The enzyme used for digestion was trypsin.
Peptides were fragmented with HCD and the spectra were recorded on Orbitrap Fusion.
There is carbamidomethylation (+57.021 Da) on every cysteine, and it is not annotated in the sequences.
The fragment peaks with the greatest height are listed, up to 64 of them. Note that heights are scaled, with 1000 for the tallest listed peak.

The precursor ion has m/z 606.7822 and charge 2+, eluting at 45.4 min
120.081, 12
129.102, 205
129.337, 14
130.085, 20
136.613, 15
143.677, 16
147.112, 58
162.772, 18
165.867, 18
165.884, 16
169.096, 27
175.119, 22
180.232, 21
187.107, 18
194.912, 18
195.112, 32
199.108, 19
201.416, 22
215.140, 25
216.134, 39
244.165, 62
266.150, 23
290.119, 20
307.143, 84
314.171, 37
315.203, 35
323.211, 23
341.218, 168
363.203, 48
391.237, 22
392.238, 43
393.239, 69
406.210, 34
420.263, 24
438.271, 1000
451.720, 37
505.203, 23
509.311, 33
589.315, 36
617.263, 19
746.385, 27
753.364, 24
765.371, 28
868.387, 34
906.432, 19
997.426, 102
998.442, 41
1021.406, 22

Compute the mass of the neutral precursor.
The neutral mass is 1211.550 Da, from (m/z − 1.00728) × 2.

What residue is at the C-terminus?
K, that is, lysine.

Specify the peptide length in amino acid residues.
Length: 10 residues.

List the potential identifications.
1. SKEDFAEVCK, probability 99%

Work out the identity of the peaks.
120.081: immonium F
129.102: y1-H2O
130.085: y1-NH3
147.112: y1
199.108: b2-NH3
216.134: b2
290.119: y2-NH3
307.143: y2
406.210: y3
753.364: y6
868.387: y7
906.432: b8
997.426: y8

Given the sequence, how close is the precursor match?
The calculated m/z is 606.7819, so the error is +0.5 ppm.

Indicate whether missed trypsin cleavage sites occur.
1, namely after K2.

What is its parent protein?
Multiple myeloma tumor-associated protein 2 (MMTAG2, Q9BU76), residues 95 to 104.

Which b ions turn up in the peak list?
b2 and b8.